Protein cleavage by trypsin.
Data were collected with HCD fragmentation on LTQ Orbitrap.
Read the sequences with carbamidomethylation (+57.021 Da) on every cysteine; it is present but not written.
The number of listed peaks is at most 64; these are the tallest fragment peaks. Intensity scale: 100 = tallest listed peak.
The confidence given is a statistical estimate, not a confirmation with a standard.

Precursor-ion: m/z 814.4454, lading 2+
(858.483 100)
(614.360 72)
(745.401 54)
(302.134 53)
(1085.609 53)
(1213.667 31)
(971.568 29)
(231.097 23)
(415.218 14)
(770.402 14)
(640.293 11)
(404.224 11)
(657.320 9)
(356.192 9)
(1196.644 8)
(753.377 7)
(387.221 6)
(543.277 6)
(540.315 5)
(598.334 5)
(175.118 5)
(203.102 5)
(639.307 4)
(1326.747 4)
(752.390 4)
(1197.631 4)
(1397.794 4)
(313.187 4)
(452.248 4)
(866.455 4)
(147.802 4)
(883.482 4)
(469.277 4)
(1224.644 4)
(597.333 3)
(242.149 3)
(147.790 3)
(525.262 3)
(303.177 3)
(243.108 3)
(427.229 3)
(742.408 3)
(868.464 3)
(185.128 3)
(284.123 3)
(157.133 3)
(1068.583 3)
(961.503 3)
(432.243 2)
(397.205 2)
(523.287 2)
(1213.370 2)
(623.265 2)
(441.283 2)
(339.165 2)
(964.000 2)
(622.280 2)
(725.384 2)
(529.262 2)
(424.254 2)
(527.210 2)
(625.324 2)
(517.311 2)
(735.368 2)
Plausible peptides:
- TEALQNILMPITQR (0.99)
Mods: none
Calculated mass: 1626.8763 Da
Precursor neutral mass: 1626.876 Da
Ions assigned:
(858.483 100) (y7)
(614.360 72) (y5)
(745.401 54) (y6)
(302.134 53) (b3)
(1085.609 53) (y9)
(1213.667 31) (y10)
(971.568 29) (y8)
(231.097 23) (b2)
(415.218 14) (b4)
(770.402 14) (b7)
(640.293 11) (b6-NH3)
(404.224 11) (y3)
(657.320 9) (b6)
(356.192 9) (int LQN)
(1196.644 8) (y10-NH3)
(753.377 7) (b7-NH3)
(387.221 6) (a4)
(543.277 6) (b5)
(540.315 5) (unknown)
(598.334 5) (y10-H2O++)
(175.118 5) (y1)
(203.102 5) (a2)
(639.307 4) (b6-H2O)
(1326.747 4) (y11)
(752.390 4) (b7-H2O)
(1197.631 4) (unknown)
(1397.794 4) (y12)
(313.187 4) (int ALQ)
(452.248 4) (unknown)
(866.455 4) (b8-NH3)
(147.802 4) (unknown)
(883.482 4) (b8)
(469.277 4) (int LQNI)
(1224.644 4) (unknown)
(597.333 3) (y5-NH3)
(242.149 3) (int LQ)
(147.790 3) (unknown)
(525.262 3) (b5-H2O)
(303.177 3) (y2)
(243.108 3) (int QN)
(427.229 3) (int ALQN)
(742.408 3) (a7)
(868.464 3) (unknown)
(185.128 3) (int AL)
(284.123 3) (b3-H2O)
(157.133 3) (int AL-CO)
(1068.583 3) (y9-NH3)
(961.503 3) (unknown)
(432.243 2) (unknown)
(397.205 2) (b4-H2O)
(523.287 2) (unknown)
(1213.370 2) (unknown)
(623.265 2) (unknown)
(441.283 2) (unknown)
(339.165 2) (unknown)
(964.000 2) (unknown)
(622.280 2) (unknown)
(725.384 2) (unknown)
(529.262 2) (unknown)
(424.254 2) (unknown)
(527.210 2) (unknown)
(625.324 2) (unknown)
(517.311 2) (y4)
(735.368 2) (unknown)